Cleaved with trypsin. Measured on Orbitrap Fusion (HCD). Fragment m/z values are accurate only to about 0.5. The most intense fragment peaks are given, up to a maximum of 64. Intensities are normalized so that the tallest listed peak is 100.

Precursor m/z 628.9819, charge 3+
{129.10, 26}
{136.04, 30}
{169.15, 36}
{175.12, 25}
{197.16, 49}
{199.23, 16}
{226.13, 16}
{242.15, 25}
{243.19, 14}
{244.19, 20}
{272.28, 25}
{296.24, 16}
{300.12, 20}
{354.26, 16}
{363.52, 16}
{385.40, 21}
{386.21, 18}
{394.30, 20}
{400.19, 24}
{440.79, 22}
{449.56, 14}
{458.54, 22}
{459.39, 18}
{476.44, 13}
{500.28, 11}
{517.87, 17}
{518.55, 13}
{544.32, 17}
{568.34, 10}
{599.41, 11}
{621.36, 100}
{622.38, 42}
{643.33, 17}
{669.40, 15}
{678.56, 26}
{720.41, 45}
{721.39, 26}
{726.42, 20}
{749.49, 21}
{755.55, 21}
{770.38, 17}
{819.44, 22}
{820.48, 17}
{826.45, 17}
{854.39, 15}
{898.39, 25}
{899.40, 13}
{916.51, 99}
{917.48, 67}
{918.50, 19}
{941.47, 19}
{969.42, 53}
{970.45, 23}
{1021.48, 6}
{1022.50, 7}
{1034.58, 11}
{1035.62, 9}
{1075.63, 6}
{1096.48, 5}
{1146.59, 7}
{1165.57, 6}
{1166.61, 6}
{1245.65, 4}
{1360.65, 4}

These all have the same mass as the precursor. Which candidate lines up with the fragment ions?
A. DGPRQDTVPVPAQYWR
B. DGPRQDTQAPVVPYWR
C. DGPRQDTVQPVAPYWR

The answer is B. The number of matched b and y ions is 5 for A, 13 for B and 5 for C.

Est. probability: 0.99
Fragment matches: 175.12 [y1]; 621.36 [y4]; 720.41 [y5]; 819.44 [y6]; 916.51 [y7]; 669.40 [b6]; 770.38 [b7]; 898.39 [b8]; 449.56 [b8^2]; 969.42 [b9]; 1165.57 [b11]; 440.79 [b8-H2O^2]; 476.44 [b9-H2O^2]; 242.15 [a3]; 136.04 [imm. Y]; 622.38 [y4 M+1]; 721.39 [y5 M+1]; 899.40 [b8 M+1]; 917.48 [y7 M+1]; 970.45 [b9 M+1]; 1166.61 [b11 M+1]